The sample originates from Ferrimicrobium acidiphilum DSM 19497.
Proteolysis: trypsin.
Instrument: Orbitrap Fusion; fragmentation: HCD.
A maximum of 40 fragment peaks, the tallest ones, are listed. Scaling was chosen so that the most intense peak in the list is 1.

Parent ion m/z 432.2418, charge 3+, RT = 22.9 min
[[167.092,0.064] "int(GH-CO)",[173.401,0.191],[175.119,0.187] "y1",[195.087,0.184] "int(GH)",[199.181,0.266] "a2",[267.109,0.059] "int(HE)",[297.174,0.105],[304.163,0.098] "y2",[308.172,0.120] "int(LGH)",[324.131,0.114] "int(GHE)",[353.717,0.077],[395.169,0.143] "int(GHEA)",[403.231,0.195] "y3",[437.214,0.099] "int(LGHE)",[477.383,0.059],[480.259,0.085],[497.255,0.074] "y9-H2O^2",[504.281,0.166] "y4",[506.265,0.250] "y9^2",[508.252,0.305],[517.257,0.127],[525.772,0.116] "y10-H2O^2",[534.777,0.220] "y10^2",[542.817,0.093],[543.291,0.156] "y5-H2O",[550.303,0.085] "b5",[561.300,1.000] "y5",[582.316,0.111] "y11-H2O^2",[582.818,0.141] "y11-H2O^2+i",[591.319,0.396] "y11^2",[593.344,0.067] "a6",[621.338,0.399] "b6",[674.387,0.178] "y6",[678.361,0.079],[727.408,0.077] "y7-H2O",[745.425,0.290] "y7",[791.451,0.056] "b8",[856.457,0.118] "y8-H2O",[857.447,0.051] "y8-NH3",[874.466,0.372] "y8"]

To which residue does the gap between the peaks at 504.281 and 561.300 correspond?
A residue mass of 57.021, that of glycine (G), matches the observed gap of 57.019.

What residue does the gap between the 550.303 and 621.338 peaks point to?
Gap 71.035: alanine (A), residue mass 71.037.

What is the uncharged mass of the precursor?
1293.704 Da, found by subtracting 1.00728 from the m/z and multiplying the difference by 3.

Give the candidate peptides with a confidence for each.
1) ILGHEAIGTVER (almost certain)

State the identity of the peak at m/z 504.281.
For m/z 504.281, the assignment is y4: the last 4 residues (TVER), charge 1+.